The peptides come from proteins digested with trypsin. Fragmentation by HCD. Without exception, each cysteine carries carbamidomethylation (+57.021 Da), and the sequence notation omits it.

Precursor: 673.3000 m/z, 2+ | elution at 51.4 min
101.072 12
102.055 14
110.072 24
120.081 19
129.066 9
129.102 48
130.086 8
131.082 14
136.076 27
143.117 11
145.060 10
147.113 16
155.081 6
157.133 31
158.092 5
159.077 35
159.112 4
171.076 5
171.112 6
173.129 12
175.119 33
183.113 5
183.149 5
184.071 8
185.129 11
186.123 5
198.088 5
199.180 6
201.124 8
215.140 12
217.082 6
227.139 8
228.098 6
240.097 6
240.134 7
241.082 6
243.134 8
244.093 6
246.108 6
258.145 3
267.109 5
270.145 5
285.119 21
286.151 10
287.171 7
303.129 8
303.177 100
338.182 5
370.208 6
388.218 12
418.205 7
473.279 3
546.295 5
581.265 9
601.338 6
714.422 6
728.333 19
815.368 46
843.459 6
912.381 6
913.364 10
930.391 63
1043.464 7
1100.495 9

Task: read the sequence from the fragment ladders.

The 2+ precursor at m/z 673.3000 corresponds to a neutral mass of 1344.585 Da.

y series, C-terminal end first, starting from the mass of water plus a proton (19.018):
y1 175.119: +156.101 = R
y2 303.177: +128.058 = Q
y3 418.205: +115.028 = D
y4 581.265: +163.060 = Y
y5 728.333: +147.068 = F
y6 815.368: +87.035 = S
y7 930.391: +115.023 = a mass that would fit D
y8 1043.464: +113.073 = L/I
y9 1100.495: +57.031 = G
Remaining mass between the last y ion and MH+: 245.10 = a gap, perhaps M + N

In the b series, reading runs from the N-terminus and begins at a proton (1.007):
b2 159.077: +158.070 = a gap, perhaps A + S, or G + T
b3 246.108: +87.031 = S
b4 303.129: +57.021 = G

These singly charged ions give only part of the sequence: [158.070]SGL[115.023]SFYDQR. L = Leu or Ile.

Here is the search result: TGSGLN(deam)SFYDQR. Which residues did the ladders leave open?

158.070: TG, 158.069 by calculation
115.023: N(deam), 115.027 by calculation
The whole peptide comes to 1344.595 Da, against 1344.585 measured.

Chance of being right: 90%
Annotation: 101.072 immonium Q, 120.081 immonium F, 131.082 a2, 136.076 immonium Y, 143.117 GL-28 internal, 145.060 GS internal, 158.092 y1-17, 159.077 b2, 171.112 GL internal, 175.119 y1, 228.098 b3-18, 240.134 SGL-18 internal, 244.093 DQ internal, 246.108 b3, 258.145 SGL internal, 285.119 b4-18, 286.151 y2-17, 303.129 b4, 303.177 y2, 418.205 y3, 581.265 y4, 728.333 y5, 815.368 y6, 912.381 y7-18, 913.364 y7-17, 930.391 y7, 1043.464 y8, 1100.495 y9